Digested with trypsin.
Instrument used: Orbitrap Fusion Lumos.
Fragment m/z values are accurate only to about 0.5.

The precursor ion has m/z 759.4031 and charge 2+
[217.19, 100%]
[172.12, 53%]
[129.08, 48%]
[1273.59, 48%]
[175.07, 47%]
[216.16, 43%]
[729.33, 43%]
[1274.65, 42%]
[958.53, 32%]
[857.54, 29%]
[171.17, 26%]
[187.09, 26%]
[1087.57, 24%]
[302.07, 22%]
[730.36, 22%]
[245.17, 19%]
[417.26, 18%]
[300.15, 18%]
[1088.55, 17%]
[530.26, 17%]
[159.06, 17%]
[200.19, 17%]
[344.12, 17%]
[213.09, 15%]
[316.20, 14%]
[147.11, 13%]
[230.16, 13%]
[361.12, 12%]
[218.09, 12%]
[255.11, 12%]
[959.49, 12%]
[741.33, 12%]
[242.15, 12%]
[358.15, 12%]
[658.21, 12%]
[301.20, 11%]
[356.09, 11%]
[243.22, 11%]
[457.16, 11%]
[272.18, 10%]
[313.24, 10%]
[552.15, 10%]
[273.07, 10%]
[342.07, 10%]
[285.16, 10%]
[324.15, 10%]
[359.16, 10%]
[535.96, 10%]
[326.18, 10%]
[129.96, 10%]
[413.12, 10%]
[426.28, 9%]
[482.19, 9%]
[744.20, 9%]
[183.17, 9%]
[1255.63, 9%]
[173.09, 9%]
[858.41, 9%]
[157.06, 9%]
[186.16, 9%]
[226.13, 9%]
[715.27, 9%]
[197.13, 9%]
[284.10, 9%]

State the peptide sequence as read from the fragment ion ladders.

Since the precursor at m/z 759.4031 has charge 2+, its neutral mass is 1516.792 Da.

y ions: C-terminus first, starting mass water plus a proton (19.018):
y1 175.07: +156.05 = R
y3 417.26: +242.19 = a gap consistent with E + L/I, or K/Q + N
y4 530.26: +113.00 = L/I
y5 658.21: +127.95 = K/Q
y6 729.33: +71.12 = A
y7 857.54: +128.21 = K/Q
y8 958.53: +100.99 = T
y9 1087.57: +129.04 = E
y? 1273.59: +186.02 = a gap consistent with W, or A + D, or E + G, or S + V
Subtract the last y ion from the whole peptide (MH+): 244.21 = a gap consistent with D + E, or F + P, or L/I + M, or M(+15.99) + P

b series read N-terminus first; origin at a proton (1.007):
b2 245.17: +244.16 = a gap consistent with D + E, or F + P, or L/I + M, or M(+15.99) + P
b3 302.07: +56.90 = G

Given the precursor mass, the b ion at 302.07 and the y ion at 1087.57 break bonds that are 129.17 apart: E

That gives [244.16 Da]GEET(K/Q)A(K/Q)L[242.19 Da]R; these steps do not settle the rest. L is written for L/I.

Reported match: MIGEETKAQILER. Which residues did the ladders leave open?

Gap 244.16 -> MI (244.125)
Gap 242.19 -> LE (242.127)
Whole peptide: calculated 1516.792 Da, measured 1516.792.

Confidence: almost certain, 99%
Interpreted peaks:
mz,ion
157.06,y1-H2O
175.07,y1
217.19,a2
245.17,b2
284.10,b3-H2O
302.07,b3
413.12,b4-H2O
417.26,y3
530.26,y4
658.21,y5
729.33,y6
730.36,y6 iso1
857.54,y7
858.41,y7 iso1
958.53,y8
959.49,y8 iso1
1087.57,y9
1088.55,y9 iso1
1255.63,y11-H2O
1273.59,y11
1274.65,y11 iso1